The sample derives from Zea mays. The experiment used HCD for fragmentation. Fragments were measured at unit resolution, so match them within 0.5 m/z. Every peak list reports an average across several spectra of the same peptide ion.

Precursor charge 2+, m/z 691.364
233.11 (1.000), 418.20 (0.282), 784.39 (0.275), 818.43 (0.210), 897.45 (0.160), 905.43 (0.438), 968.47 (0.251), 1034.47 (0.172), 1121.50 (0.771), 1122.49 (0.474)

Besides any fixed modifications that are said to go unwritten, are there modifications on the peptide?
The answer is no.

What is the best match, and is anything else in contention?
LFSESAESITGLK, 0.99

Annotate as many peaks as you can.
233.11: a2, 418.20: y4, 818.43: y8, 905.43: y9, 1034.47: y10, 1121.50: y11

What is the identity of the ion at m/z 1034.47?
The ion observed at m/z 1034.47 is y10. It represents the last 10 residues (ESAESITGLK), charge 1+.

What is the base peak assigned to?
m/z 233.11 is a2: the first 2 residues (LF), charge 1+, minus CO.